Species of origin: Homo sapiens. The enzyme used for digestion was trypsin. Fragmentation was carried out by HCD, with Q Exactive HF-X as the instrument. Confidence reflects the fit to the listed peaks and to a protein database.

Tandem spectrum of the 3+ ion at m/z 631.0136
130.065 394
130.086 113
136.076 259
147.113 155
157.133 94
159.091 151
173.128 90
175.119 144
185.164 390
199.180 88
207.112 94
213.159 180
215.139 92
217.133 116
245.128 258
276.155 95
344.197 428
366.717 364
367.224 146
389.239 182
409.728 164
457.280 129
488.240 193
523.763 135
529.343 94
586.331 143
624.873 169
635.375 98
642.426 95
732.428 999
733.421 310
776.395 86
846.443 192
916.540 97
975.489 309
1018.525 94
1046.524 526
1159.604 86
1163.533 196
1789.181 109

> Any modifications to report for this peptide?
The answer is no.

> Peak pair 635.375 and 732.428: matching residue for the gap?
Gap: 97.053 | Match: proline (P) | Residue mass: 97.053

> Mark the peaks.
147.113 [y1], 276.155 [y2], 389.239 [y3], 635.375 [y5], 732.428 [y6], 366.717 [y6 2+], 916.540 [y8], 846.443 [b8], 975.489 [b9], 1046.524 [b10], 523.763 [b10 2+], 1159.604 [b11], 130.086 [y1-NH3], 207.112 [a2], 1018.525 [a10], 185.164 [int VI-CO], 213.159 [int VI], 217.133 [int PF-CO], 245.128 [int PF], 344.197 [int PFV], 457.280 [int IPFV]

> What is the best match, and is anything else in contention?
  FSARPSSIEAIPFVIEK: very high

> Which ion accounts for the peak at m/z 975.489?
What appears at m/z 975.489 is b9, namely the first 9 residues (FSARPSSIE), charge 1+.

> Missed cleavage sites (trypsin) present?
The peptide contains none.

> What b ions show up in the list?
b8, b9, b10 and b11.

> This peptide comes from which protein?
2-hydroxyacyl-CoA lyase 1 (HACL1, Q9UJ83), residues 137 to 153.